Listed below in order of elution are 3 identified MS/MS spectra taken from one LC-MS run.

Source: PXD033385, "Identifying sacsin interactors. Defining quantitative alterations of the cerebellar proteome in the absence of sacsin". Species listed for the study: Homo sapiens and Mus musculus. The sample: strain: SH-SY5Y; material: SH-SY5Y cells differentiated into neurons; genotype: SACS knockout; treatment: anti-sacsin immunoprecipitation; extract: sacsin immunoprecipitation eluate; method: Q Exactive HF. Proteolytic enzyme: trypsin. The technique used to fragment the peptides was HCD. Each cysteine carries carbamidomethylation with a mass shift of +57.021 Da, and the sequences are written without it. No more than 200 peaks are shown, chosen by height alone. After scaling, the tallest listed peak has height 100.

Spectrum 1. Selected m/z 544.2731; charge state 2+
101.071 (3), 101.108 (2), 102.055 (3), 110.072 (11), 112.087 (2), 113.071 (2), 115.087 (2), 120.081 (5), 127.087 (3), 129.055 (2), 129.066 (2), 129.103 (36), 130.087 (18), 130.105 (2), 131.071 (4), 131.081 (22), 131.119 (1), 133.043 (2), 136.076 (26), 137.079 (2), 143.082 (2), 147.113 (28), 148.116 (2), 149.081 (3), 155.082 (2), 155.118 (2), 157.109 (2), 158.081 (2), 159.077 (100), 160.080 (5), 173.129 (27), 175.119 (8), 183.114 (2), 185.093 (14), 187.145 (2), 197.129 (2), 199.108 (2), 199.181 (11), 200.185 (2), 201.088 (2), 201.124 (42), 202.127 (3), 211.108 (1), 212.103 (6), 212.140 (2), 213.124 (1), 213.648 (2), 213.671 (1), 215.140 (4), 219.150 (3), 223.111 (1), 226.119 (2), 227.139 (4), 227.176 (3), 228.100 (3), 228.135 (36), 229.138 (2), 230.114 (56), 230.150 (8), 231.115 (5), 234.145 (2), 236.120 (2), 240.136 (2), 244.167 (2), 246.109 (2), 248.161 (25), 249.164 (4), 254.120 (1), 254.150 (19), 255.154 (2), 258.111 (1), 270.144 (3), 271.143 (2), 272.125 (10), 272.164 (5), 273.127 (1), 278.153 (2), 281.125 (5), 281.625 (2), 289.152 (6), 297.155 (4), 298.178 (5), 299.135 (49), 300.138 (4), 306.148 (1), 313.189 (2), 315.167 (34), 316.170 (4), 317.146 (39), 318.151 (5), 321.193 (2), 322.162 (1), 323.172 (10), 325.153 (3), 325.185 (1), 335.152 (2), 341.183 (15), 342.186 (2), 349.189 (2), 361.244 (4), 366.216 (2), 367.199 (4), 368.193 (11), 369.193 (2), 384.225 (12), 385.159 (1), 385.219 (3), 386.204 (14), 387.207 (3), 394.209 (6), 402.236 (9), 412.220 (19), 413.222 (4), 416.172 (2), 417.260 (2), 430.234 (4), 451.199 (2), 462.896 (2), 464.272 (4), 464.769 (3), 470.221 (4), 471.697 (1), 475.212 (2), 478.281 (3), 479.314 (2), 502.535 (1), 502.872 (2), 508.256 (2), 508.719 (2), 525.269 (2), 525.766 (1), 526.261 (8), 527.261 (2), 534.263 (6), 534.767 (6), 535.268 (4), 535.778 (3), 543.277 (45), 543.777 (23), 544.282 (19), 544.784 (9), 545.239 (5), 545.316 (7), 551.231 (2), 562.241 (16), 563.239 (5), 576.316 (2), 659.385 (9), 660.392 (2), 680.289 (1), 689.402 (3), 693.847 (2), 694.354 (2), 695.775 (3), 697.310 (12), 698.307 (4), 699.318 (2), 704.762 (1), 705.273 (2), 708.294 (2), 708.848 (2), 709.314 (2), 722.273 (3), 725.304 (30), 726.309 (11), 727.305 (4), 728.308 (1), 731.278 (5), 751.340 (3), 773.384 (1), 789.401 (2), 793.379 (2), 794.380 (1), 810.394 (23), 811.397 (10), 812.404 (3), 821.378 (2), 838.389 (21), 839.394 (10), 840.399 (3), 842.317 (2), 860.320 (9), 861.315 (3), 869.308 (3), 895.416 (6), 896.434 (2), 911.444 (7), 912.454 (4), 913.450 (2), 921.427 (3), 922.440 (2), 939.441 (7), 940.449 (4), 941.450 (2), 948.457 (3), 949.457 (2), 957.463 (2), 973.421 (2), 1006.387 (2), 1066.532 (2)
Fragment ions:
101.108: immonium K
112.087: immonium R-NH3
129.103: y1-H2O
130.087: y1-NH3
130.105: y1-H2O M+1
133.043: immonium C(cam)
136.076: immonium Y
137.079: immonium Y M+1
147.113: y1
148.116: y1 M+1
230.150: y2-H2O
248.161: y2
249.164: y2 M+1
361.244: y3
470.221: b8²⁺
475.212: b4
534.767: precursor-NH3²⁺
535.268: precursor-NH3²⁺ M+1
543.277: precursor²⁺
543.777: precursor²⁺ M+1
544.282: precursor²⁺ M+2
544.784: precursor²⁺ M+3
562.241: b5
563.239: b5 M+1
697.310: a6
698.307: a6 M+1
725.304: b6
726.309: b6 M+1
727.305: b6 M+2
728.308: b6 M+3
810.394: a7
811.397: a7 M+1
812.404: a7 M+2
838.389: b7
839.394: b7 M+1
840.399: b7 M+2
911.444: a8
912.454: a8 M+1
913.450: a8 M+2
921.427: b8-H2O
939.441: b8
940.449: b8 M+1
941.450: b8 M+2
Potential peptides: {"RGTCSYLTK at M+2": "fairly high, 90%"}
Calculated mass: 1084.5335 Da

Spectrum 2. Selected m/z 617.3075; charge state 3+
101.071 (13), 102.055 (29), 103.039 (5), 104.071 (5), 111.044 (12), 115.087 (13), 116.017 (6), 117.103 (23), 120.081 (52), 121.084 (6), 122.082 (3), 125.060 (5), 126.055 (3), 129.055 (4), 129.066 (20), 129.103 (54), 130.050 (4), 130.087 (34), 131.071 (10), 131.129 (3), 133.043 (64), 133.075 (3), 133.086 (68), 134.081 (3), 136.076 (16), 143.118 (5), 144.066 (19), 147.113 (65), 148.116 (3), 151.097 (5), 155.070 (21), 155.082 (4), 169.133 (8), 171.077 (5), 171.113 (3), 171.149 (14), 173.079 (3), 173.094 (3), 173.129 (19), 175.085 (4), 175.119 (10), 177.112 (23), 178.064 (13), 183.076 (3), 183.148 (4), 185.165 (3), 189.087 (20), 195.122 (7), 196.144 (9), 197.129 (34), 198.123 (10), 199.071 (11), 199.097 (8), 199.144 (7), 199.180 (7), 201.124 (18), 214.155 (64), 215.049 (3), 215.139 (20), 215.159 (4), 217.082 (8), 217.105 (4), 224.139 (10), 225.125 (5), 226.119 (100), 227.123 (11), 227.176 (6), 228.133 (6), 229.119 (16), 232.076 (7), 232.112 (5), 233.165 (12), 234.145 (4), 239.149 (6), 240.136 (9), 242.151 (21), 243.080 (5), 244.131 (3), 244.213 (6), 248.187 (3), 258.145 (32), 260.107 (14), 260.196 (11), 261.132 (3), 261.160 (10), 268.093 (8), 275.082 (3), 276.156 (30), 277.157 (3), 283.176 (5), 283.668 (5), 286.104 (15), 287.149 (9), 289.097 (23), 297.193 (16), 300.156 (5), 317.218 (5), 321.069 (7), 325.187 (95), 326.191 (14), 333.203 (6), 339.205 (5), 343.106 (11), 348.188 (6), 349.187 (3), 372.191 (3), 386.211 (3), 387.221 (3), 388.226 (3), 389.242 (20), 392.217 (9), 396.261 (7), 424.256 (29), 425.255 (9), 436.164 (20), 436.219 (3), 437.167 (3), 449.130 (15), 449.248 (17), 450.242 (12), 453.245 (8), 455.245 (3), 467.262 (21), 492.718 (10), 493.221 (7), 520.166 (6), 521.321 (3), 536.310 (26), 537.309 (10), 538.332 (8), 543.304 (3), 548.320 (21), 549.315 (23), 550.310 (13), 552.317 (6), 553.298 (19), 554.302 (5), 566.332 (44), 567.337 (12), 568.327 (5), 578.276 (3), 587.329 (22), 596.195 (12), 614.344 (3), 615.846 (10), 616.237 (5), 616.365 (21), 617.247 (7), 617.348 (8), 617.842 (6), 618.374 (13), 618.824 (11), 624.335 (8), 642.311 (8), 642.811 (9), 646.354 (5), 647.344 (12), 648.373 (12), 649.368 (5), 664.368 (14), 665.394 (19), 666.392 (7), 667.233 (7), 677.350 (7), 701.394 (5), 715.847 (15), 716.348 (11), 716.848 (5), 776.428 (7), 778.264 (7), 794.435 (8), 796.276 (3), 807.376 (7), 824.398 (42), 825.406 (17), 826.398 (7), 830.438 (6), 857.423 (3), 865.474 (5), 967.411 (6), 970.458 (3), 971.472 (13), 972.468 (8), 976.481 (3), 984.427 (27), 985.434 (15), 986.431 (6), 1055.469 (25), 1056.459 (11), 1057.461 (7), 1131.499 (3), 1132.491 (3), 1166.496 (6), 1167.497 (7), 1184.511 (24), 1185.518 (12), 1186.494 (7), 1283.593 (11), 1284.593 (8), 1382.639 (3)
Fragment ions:
101.071: a1
102.055: immonium E
120.081: immonium F
121.084: immonium F M+1
129.103: y1-H2O
130.087: y1-NH3
133.043: immonium C(cam)
147.113: y1
148.116: y1 M+1
195.122: y3²⁺
214.155: a2
215.159: a2 M+1
224.139: b2-H2O
225.125: b2-NH3
242.151: b2
258.145: y2-H2O
276.156: y2
277.157: y2 M+1
300.156: int. VEA
325.187: int. PQV
326.191: int. PQV M+1
339.205: b3
389.242: y3
424.256: int. PQVV
425.255: int. PQVV M+1
436.164: int. CQF
437.167: int. CQF M+1
449.130: int. CCQ
449.248: b4-H2O
467.262: b4
492.718: y7²⁺
493.221: y7²⁺ M+1
520.166: int. ACCQ
536.310: y4
537.309: y4 M+1
538.332: a5
548.320: b5-H2O
553.298: int. PQVVE
554.302: int. PQVVE M+1
566.332: b5
567.337: b5 M+1
596.195: int. CCQF
624.335: int. PQVVEA
646.354: y5-H2O
647.344: y5-NH3
648.373: b6-NH3
664.368: y5
665.394: b6
666.392: b6 M+1
776.428: b7-H2O
794.435: b7
807.376: y6-NH3
824.398: y6
825.406: y6 M+1
865.474: b8
967.411: y7-NH3
984.427: y7
985.434: y7 M+1
986.431: y7 M+2
1055.469: y8
1166.496: y9-H2O
1167.497: y9-H2O M+1
1184.511: y9
1185.518: y9 M+1
1382.639: y11
Potential peptides: {"QIPQVVEACCQFIEK at M+1": "high, 99%"}
Calculated mass: 1847.8910 Da; Source protein: Rho GTPase-activating protein 36 (ARHGAP36, Q6ZRI8); Position in protein: 234-248

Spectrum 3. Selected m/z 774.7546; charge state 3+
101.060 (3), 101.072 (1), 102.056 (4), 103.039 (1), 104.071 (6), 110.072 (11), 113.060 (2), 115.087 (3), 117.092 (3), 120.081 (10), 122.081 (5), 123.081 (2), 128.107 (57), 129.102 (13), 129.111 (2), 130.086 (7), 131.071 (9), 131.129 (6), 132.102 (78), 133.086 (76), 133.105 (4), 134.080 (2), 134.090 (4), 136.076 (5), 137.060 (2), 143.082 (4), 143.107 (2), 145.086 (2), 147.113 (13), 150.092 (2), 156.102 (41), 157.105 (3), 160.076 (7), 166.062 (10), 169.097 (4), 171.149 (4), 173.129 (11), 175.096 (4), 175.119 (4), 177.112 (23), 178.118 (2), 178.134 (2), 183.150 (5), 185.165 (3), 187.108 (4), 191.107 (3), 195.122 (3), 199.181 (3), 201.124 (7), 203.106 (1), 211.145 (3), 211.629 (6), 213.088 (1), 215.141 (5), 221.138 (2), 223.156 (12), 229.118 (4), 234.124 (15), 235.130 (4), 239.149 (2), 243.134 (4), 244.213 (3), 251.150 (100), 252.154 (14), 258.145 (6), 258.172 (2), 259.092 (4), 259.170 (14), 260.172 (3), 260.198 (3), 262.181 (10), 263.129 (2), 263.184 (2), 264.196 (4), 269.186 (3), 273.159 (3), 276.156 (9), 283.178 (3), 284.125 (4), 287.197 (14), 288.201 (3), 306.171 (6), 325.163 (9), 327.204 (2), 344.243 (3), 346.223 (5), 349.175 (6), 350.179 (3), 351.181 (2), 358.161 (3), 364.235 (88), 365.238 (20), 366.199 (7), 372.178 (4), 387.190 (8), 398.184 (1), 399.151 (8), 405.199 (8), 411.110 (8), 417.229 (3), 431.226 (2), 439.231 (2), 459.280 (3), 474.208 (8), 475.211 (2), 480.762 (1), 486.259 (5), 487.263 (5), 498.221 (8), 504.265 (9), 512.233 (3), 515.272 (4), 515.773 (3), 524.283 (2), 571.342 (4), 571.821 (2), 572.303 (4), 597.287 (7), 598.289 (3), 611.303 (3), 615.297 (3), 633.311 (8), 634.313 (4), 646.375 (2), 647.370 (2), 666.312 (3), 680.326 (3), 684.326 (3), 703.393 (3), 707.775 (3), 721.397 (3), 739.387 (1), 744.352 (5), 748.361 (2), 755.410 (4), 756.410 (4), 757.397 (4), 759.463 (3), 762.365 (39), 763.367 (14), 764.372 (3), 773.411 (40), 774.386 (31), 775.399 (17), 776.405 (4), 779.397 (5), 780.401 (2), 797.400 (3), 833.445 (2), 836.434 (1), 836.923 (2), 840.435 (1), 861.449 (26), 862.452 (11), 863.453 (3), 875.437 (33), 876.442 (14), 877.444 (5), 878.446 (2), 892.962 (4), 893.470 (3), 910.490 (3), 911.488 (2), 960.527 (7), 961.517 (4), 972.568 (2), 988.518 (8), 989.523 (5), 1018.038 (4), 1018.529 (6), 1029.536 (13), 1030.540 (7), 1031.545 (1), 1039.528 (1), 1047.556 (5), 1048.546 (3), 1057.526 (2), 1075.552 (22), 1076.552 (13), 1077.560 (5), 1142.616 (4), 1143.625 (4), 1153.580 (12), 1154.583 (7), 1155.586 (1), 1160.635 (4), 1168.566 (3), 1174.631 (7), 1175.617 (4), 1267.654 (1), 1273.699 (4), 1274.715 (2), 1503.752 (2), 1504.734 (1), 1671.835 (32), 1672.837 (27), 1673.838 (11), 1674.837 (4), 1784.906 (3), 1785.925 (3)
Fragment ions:
102.056: immonium E
110.072: immonium H
129.102: y1-H2O
130.086: y1-NH3
147.113: y1
223.156: a2
251.150: b2
252.154: b2 M+1
284.125: int. PAD
346.223: b3-H2O
358.161: int. EEV
364.235: b3
365.238: b3 M+1
372.178: int. IEE
387.190: int. EEK
399.151: int. PADD
431.226: b8²⁺
480.762: b9²⁺
486.259: int. VEEK
498.221: int. PADDV
515.272: b10-H2O²⁺
515.773: b10-H2O²⁺ M+1
524.283: b10²⁺
571.821: b11-H2O²⁺
597.287: int. PADDVV
598.289: int. PADDVV M+1
721.397: y12-NH3²⁺
757.397: b14-H2O²⁺
861.449: b8
862.452: b8 M+1
863.453: b8 M+2
1029.536: b10-H2O
1030.540: b10-H2O M+1
1031.545: b10-H2O M+2
1047.556: b10
1142.616: b11-H2O
1143.625: b11-H2O M+1
1160.635: b11
Potential peptides: {"LHLPADDVVSIIEEVEEKRK at M+3": "fairly high, 90%"}
Calculated mass: 2318.2482 Da